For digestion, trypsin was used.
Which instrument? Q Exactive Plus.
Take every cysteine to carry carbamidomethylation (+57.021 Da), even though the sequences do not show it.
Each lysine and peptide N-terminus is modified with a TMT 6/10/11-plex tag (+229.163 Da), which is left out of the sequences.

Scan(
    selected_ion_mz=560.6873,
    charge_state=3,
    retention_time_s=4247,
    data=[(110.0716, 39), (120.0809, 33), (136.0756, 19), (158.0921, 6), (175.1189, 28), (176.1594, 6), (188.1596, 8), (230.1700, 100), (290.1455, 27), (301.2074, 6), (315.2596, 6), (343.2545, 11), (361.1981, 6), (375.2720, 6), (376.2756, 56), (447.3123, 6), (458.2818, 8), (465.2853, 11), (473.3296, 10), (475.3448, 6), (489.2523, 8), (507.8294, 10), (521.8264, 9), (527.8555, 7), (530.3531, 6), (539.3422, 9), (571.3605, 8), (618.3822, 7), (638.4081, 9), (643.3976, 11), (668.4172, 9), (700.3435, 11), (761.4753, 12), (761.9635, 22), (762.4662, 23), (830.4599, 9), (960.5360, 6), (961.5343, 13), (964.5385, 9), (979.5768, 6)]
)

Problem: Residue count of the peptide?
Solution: Residue count: 9.

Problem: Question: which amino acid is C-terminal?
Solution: Lysine, K.

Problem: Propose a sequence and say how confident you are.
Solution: GGKPMIVYK [0.99]

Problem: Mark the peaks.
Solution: {"136.0756": "Imm-Y", "230.1700": "intact tag", "376.2756": "y(1)", "465.2853": "b(5)(2+)", "521.8264": "b(6)(2+)", "539.3422": "y(2)", "571.3605": "b(7)(2+)", "638.4081": "y(3)", "979.5768": "y(6)"}

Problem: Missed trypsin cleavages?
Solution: Count: 0.

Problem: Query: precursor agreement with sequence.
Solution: The error is -0.7 ppm, given a calculated m/z of 560.6877.

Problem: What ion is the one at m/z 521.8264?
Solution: The ion at m/z 521.8264 is b(6)(2+), corresponding to the first 6 residues (GGKPMI), charge 2+.

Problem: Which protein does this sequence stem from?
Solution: Gelsolin (GSN, A0A8I3P0N3), residues 629 to 637.